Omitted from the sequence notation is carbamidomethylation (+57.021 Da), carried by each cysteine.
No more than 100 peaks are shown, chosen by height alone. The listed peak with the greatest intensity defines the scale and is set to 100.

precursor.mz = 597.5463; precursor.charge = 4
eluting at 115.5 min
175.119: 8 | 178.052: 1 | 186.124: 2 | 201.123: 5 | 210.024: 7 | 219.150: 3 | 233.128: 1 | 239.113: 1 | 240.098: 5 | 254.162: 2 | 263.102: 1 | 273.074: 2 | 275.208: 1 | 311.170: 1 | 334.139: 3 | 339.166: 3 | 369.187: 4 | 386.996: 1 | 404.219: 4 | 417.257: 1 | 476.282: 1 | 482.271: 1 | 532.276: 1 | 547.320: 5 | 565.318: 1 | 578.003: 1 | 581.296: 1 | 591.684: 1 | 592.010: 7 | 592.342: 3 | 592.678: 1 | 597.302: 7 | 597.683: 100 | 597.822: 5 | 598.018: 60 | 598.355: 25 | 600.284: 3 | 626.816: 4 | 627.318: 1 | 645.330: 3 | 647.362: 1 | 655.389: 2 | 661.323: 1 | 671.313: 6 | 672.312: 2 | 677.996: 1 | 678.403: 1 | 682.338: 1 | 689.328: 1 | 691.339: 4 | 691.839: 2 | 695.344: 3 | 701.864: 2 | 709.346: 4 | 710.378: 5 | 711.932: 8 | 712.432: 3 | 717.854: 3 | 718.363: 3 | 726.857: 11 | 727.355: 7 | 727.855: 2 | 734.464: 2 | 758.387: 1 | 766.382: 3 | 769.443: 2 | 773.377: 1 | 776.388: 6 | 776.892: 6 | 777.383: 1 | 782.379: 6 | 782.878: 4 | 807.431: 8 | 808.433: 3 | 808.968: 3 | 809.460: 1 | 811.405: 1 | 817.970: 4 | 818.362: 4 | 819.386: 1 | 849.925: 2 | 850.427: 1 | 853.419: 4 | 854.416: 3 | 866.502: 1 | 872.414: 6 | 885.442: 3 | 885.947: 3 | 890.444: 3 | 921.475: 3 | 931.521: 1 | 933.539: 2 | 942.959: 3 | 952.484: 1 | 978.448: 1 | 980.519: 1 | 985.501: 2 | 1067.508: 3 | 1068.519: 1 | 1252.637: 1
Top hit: QQVFDAFVAEGKDVSAYDRNK, probability 99%
Chemical formula: C105H159N29O35
Calculated monoisotopic mass: 2386.1553 Da
Intensity explained: 24%
Cleavages seen: 15 of 20
Protein match: Isocitrate lyase (PA2634, Q9I0K4)
Location: 393-413
Organism: Pseudomonas aeruginosa
Neutral mass: 2386.156 Da
Order not fixed by the main ion series: Q1-V3, G11-K12, R19-K21
Fragment annotation:
- 726.857: y13++
- 727.355: y13++ isotope
- 776.388: y14++
- 776.892: y14++ isotope
- 671.313: b6-H2O
- 240.098: b2-NH3
- 853.419: y7
- 626.816: y11++
- 709.346: b13-H2O++
- 691.339: y12++
- 885.947: y16++ isotope
- 717.854: y13-H2O++
- 334.139: internal FDA
- 1067.508: y9
- 885.442: y16++
- 766.382: y6
- 600.284: b5-H2O
- 854.416: y7 isotope
- 695.344: y5
- 942.959: y17++
- 339.166: b3-NH3
- 672.312: b6-H2O isotope
- 727.855: y13++ 2nd isotope
- 849.925: y15++
- 691.839: y12++ isotope
- 417.257: y3
- 682.338: y12-H2O++
- 677.996: y18+++
- 239.113: b2-H2O
- 532.276: y4
- 952.484: y8
- 627.318: y11++ isotope
- 1252.637: y11
- 1068.519: y9 isotope
- 850.427: y15++ isotope
- 811.405: b15++
- 689.328: b6

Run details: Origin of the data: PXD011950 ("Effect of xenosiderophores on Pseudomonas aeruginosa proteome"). Organism of origin: Pseudomonas aeruginosa PAO1. Conditions of this sample: strain: PAO1; material: cell lysate; medium: iron-starvation medium. The enzyme used for digestion was trypsin. The experiment used Q Exactive as its mass spectrometer.